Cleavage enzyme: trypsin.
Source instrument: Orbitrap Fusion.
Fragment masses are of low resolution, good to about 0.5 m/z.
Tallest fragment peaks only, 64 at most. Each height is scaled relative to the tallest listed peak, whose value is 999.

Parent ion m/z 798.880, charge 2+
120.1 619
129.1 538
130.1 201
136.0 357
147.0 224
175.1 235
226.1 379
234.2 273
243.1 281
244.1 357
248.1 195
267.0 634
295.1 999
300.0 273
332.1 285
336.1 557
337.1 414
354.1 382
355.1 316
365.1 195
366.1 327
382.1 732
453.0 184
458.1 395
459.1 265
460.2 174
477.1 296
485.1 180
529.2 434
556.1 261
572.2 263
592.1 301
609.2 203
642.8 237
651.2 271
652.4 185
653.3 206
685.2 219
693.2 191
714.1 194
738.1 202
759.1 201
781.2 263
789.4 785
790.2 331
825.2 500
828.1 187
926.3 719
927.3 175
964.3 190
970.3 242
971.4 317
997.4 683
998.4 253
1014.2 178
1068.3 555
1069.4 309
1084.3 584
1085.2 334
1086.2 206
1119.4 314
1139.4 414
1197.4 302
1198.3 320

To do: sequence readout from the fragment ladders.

The precursor has m/z 798.880 and charge 2+, which gives a neutral mass of 1595.745 Da.

Starting from water plus a proton (19.018), the y series reads from the C-terminus:
y1 147.0: +128.0 = K/Q
y2 248.1: +101.1 = T
y4 477.1: +229.0 = tentatively D + N, or K/Q + T, order unknown
y6 651.2: +174.1 = possibly S + S
y7 738.1: +86.9 = S
y8 825.2: +87.1 = S
y9 926.3: +101.1 = T
y10 997.4: +71.1 = A
y11 1068.3: +70.9 = A
y12 1139.4: +71.1 = A
What remains between the final y ion and the whole peptide (MH+)? 457.4 = a stretch that the mass alone does not identify

Take a proton (1.007) as the start and read the b series from the N-terminus:
b2 295.1: +294.1 = tentatively F + F, or F + M(+15.99), or M + Y, or M(+15.99) + M(+15.99), order unknown
b3 458.1: +163.0 = Y
b4 529.2: +71.1 = A

From these steps alone: [gap 294.1]YAAATSS[gap 174.1][gap 229.0]T(K/Q).

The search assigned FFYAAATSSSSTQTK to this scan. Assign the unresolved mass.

FF weighs 294.137, for the gap of 294.1.
SS weighs 174.064, for the gap of 174.1.
TQ weighs 229.106, for the gap of 229.0.
Total: 1595.747 Da calculated, 1595.745 Da from the precursor.

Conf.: confident, 99%
Fragment ions:
m/z 129.1: y1-H2O
m/z 136.0: imm Y
m/z 147.0: y1
m/z 248.1: y2
m/z 267.0: a2
m/z 295.1: b2
m/z 458.1: b3
m/z 477.1: y4
m/z 529.2: b4
m/z 572.2: a5
m/z 642.8: y13-H2O^2
m/z 651.2: y6
m/z 653.3: b6-H2O
m/z 738.1: y7
m/z 789.4: p-H2O^2
m/z 825.2: y8
m/z 926.3: y9
m/z 927.3: y9+i
m/z 997.4: y10
m/z 998.4: y10+i
m/z 1068.3: y11
m/z 1069.4: y11+i
m/z 1139.4: y12